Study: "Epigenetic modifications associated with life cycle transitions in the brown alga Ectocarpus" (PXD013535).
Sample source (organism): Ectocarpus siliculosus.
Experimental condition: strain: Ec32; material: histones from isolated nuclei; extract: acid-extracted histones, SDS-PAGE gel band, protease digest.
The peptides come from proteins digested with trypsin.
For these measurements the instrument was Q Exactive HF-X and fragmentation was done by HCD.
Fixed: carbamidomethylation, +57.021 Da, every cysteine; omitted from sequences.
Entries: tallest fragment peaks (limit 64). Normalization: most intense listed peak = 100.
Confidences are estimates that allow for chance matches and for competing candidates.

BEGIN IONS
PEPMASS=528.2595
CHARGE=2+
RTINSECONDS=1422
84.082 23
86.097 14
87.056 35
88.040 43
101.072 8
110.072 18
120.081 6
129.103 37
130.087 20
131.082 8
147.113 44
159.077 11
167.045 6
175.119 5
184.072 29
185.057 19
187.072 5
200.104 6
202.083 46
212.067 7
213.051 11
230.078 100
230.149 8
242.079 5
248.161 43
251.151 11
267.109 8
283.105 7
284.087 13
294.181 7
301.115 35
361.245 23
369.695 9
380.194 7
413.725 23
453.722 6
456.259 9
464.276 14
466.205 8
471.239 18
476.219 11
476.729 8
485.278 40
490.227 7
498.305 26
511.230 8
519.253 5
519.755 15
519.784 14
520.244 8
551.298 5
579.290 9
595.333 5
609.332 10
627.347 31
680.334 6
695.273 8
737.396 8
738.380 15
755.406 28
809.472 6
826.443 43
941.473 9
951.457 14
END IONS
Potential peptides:
  NDAQEHLTK - 99%
Modifications: none
Elemental formula: C43H70N14O17
Error: +0.1 ppm
Matched intensity: 75%
Bonds covered: 8 of 8
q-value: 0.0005
Protein: Extrinsic protein in photosystem II (Esi_0099_0089, D8LUC2)
Taxon: Ectocarpus siliculosus
Measured neutral mass: 1054.504 Da
Identified fragments: 84.08: immonium K-NH3, 86.10: immonium L/I, 87.06: a1, 88.04: immonium D, 101.07: immonium Q, 110.07: immonium H, 129.10: y1-H2O, 130.09: y1-NH3, 147.11: y1, 159.08: internal DA-CO, 187.07: internal DA, 200.10: internal AQ, 202.08: a2, 212.07: b2-H2O, 213.05: b2-NH3, 230.08: b2, 230.15: y2-H2O, 248.16: y2, 251.15: internal HL, 267.11: internal EH, 283.11: b3-H2O, 284.09: b3-NH3, 301.12: b3, 361.25: y3, 369.70: y6-NH3++, 380.19: internal EHL, 413.73: y7++, 466.21: internal AQEH, 471.24: y8++, 498.31: y4, 519.25: precursor-H2O++, 609.33: y5-H2O, 627.35: y5, 695.27: b6, 737.40: y6-H2O, 738.38: y6-NH3, 755.41: y6, 826.44: y7, 941.47: y8